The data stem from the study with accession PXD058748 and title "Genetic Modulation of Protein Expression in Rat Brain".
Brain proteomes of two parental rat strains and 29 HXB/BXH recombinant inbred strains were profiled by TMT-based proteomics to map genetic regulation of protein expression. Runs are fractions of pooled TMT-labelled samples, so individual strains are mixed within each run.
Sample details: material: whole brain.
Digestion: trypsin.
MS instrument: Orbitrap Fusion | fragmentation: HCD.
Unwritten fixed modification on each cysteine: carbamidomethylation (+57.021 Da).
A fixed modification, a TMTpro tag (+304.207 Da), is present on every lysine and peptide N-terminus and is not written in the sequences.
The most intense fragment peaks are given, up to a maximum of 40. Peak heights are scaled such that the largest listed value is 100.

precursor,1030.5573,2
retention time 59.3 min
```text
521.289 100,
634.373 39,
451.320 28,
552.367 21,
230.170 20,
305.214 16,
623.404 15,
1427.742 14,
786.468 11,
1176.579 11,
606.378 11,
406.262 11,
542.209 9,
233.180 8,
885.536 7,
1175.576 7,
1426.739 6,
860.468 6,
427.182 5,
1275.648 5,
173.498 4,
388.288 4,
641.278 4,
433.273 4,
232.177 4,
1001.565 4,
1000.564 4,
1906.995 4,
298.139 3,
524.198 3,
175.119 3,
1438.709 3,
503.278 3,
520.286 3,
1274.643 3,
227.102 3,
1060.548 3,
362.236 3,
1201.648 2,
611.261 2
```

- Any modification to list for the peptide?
  No modifications to list.

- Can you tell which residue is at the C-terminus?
  K, lysine.

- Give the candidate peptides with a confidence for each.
  TDIPEAEDVYATK
Assignment confidence: almost certain

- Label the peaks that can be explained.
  {"y1": 451.320, "y2": 552.367, "y3": 623.404, "y4": 786.468, "y5": 885.536, "y6": 1000.564, "y10": 1426.739, "b1": 406.262, "b2": 521.289, "b3": 634.373, "b5": 860.468, "b7": 1060.548, "b8": 1175.576, "b9": 1274.643, "b2-H2O": 503.278, "a3": 606.378, "internal PE": 227.102, "internal PEA": 298.139, "internal PEAE": 427.182, "internal PEAED": 542.209, "internal PEAEDV": 641.278, "whole tag": 305.214, "y6 M+1": 1001.565}

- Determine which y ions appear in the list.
  y1, y2, y3, y4, y5, y6 and y10.

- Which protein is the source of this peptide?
  Leucine-rich repeat LGI family, member 4 (Lgi4, F7FDT1), residues 401 to 413.